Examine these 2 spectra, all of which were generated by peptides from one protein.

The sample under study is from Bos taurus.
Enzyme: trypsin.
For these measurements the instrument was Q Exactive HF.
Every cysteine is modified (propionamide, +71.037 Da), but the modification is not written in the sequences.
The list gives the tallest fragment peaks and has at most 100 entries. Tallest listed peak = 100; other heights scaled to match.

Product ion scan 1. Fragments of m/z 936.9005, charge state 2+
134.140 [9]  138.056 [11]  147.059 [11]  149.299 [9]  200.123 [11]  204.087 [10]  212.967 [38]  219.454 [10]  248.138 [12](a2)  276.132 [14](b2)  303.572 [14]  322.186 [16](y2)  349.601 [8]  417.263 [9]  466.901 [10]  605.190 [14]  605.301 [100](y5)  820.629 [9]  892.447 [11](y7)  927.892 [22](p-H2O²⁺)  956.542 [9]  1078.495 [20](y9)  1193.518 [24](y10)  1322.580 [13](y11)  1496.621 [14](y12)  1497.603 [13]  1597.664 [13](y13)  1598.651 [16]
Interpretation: QFTCEN[Deamidated]GECIPGEFR
Assignment confidence: 99%
Could also be: nothing close

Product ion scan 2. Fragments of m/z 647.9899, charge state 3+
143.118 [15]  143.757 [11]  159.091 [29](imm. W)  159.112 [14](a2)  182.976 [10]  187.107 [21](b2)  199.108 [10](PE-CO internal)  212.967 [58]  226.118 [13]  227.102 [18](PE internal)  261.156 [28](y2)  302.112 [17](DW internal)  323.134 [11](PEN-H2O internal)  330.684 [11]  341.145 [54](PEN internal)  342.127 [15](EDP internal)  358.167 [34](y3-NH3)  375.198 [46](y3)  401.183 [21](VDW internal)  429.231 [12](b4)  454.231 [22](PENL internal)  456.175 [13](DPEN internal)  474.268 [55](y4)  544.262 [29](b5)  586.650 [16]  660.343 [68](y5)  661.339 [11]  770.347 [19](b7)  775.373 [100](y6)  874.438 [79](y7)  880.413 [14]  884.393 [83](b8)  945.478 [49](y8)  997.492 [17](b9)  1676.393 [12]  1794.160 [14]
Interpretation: VSIEDPENLAVDWVNNK
Assignment confidence: 99%
Could also be: nothing close

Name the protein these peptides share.
Low-density lipoprotein receptor-related protein 2 (LRP2, F1N6H1).